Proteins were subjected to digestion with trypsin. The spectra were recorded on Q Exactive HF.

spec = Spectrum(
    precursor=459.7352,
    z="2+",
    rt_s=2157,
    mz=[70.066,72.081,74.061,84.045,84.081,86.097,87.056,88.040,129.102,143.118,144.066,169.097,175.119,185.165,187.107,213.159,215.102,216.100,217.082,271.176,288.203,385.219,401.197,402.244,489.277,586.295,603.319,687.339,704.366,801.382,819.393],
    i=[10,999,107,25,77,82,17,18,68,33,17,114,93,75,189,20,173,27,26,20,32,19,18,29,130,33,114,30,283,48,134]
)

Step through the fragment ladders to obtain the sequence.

With a charge of 2+, the precursor at m/z 459.7352 amounts to 917.456 Da as a neutral molecule.

In the y series, reading runs from the C-terminus and begins at water plus a proton (19.018):
y1 175.119: +156.101 = R
y2 288.203: +113.084 = L/I
y3 402.244: +114.041 = N
y4 489.277: +87.033 = S
y5 603.319: +114.042 = N
y6 704.366: +101.047 = T
y7 819.393: +115.027 = D
Subtracting the last y ion from MH+: 99.07 = V

With a calculated mass of 917.457 Da, VDTNSNLR is the matched peptide. These steps cannot tell L from I.

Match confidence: confident
Explained peaks:
72.081,immonium V
74.061,immonium T
86.097,immonium L/I
87.056,immonium N
88.040,immonium D
175.119,y1
187.107,a2
215.102,b2
217.082,DT internal
271.176,y2-NH3
288.203,y2
385.219,y3-NH3
401.197,y7-H2O^2
402.244,y3
489.277,y4
586.295,y5-NH3
603.319,y5
687.339,y6-NH3
704.366,y6
801.382,y7-H2O
819.393,y7